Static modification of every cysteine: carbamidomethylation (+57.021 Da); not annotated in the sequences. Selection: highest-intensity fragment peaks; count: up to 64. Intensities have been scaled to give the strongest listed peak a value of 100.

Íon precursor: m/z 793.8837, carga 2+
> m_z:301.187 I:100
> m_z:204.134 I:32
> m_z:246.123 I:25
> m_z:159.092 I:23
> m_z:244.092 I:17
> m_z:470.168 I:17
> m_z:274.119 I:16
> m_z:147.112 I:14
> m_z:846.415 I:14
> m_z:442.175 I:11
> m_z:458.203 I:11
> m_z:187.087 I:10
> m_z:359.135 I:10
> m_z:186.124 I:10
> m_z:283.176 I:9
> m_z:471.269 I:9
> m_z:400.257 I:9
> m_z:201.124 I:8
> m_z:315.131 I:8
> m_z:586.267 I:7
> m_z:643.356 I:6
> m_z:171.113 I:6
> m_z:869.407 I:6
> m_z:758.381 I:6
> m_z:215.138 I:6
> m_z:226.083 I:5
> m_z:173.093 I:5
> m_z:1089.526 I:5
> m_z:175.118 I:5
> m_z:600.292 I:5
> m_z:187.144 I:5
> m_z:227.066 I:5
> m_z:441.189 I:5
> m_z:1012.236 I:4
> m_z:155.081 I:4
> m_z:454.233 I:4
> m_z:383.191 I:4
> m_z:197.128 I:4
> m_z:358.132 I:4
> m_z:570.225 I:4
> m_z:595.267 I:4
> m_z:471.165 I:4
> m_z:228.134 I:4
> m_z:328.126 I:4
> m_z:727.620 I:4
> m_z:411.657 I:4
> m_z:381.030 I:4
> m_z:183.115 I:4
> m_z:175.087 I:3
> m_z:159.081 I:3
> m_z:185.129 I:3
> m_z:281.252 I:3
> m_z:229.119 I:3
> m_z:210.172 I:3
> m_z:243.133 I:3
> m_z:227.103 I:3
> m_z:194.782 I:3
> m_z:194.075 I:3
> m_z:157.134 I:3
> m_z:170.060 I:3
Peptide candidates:
#1 SWQDAIQDGWVPGK 0.99
Modified residues: none | Monoisotopic mass: 1585.7525 Da | Intensity explained: 61% | Bond coverage: 7 of 13 | Protein match: Ketol-acid reductoisomerase, mitochondrial (MMYC01_202957, A0A175WE38) | Protein positions: 123-136 | Order not shown by the fragments: S1-W2, Q3-Q7, G9-W10
What each peak is:
> m_z:301.187 I:100 annotation:y(3)
> m_z:204.134 I:32 annotation:y(2)
> m_z:246.123 I:25 annotation:a(2)
> m_z:159.092 I:23 annotation:immonium W
> m_z:244.092 I:17 annotation:int. QD
> m_z:470.168 I:17 annotation:unknown
> m_z:274.119 I:16 annotation:b(2)
> m_z:147.112 I:14 annotation:y(1)
> m_z:846.415 I:14 annotation:unknown
> m_z:442.175 I:11 annotation:unknown
> m_z:458.203 I:11 annotation:int. DGWV
> m_z:187.087 I:10 annotation:unknown
> m_z:359.135 I:10 annotation:int. DGW
> m_z:186.124 I:10 annotation:y(2)-18
> m_z:283.176 I:9 annotation:y(3)-18
> m_z:471.269 I:9 annotation:unknown
> m_z:400.257 I:9 annotation:y(4)
> m_z:201.124 I:8 annotation:unknown
> m_z:315.131 I:8 annotation:int. QDA
> m_z:586.267 I:7 annotation:unknown
> m_z:643.356 I:6 annotation:y(6)
> m_z:171.113 I:6 annotation:unknown
> m_z:869.407 I:6 annotation:y(8)-17
> m_z:758.381 I:6 annotation:y(7)
> m_z:215.138 I:6 annotation:unknown
> m_z:226.083 I:5 annotation:unknown
> m_z:173.093 I:5 annotation:unknown
> m_z:1089.526 I:5 annotation:unknown
> m_z:175.118 I:5 annotation:unknown
> m_z:600.292 I:5 annotation:unknown
> m_z:187.144 I:5 annotation:unknown
> m_z:227.066 I:5 annotation:unknown
> m_z:441.189 I:5 annotation:unknown
> m_z:1012.236 I:4 annotation:unknown
> m_z:155.081 I:4 annotation:int. PG
> m_z:454.233 I:4 annotation:unknown
> m_z:383.191 I:4 annotation:unknown
> m_z:197.128 I:4 annotation:int. VP
> m_z:358.132 I:4 annotation:unknown
> m_z:570.225 I:4 annotation:b(5)-18
> m_z:595.267 I:4 annotation:unknown
> m_z:471.165 I:4 annotation:unknown
> m_z:228.134 I:4 annotation:unknown
> m_z:328.126 I:4 annotation:unknown
> m_z:727.620 I:4 annotation:unknown
> m_z:411.657 I:4 annotation:unknown
> m_z:381.030 I:4 annotation:unknown
> m_z:183.115 I:4 annotation:unknown
> m_z:175.087 I:3 annotation:unknown
> m_z:159.081 I:3 annotation:unknown
> m_z:185.129 I:3 annotation:int. AI
> m_z:281.252 I:3 annotation:unknown
> m_z:229.119 I:3 annotation:unknown
> m_z:210.172 I:3 annotation:unknown
> m_z:243.133 I:3 annotation:unknown
> m_z:227.103 I:3 annotation:unknown
> m_z:194.782 I:3 annotation:unknown
> m_z:194.075 I:3 annotation:unknown
> m_z:157.134 I:3 annotation:int. AI-28
> m_z:170.060 I:3 annotation:unknown

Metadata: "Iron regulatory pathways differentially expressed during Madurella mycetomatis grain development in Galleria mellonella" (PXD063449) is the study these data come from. Derived from Madurella mycetomatis. Sample details: strain: MM55; material: mycelia; treatment: iron limitation; time: 7 days; medium: iron-deplete yeast nitrogen base with glucose and glutamine, pH 6.5; extract: SDS lysate, FASP tryptic digest. The peptides result from digestion with trypsin. Fragmentation was carried out by HCD, with Q Exactive as the instrument.